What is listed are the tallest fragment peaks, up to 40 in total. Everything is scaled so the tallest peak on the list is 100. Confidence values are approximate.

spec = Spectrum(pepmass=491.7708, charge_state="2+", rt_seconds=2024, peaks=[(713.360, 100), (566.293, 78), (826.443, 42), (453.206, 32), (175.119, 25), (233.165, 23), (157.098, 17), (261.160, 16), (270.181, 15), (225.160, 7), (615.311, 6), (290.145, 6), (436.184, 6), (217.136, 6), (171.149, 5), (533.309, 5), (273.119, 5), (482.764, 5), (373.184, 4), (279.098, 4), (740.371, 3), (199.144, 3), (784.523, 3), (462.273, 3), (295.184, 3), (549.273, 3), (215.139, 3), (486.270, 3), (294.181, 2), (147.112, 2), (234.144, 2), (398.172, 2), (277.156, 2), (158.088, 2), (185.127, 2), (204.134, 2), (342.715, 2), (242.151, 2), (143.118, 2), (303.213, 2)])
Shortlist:
1. GVLFIYDR (prob. 99%)
Mods: none
Formula: C47H71N11O12
Calculated mass: 981.5284 Da
Error: -1.3 ppm
Share of listed intensity explained: 83%
Bond coverage: 6 of 7
Taxon: Arabidopsis thaliana
Precursor neutral mass: 981.527 Da
Stretches of unproven order: G1-V2
Fragment annotation: y1 175.119, y2 290.145, y3 453.206, y4 566.293, y5 713.360, y6 826.443, b2 157.098, b3 270.181, y2-17 273.119, y3-17 436.184, precursor-18^2 482.764, internal LF-28 233.165, internal LF 261.160, internal IY 277.156, internal YD 279.098

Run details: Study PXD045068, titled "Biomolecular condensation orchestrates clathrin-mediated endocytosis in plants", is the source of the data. Species of origin: Arabidopsis thaliana. Recorded for this sample: strain: PSB-D; material: cell suspension culture. Proteolytic enzyme: trypsin. Instrument | Q Exactive.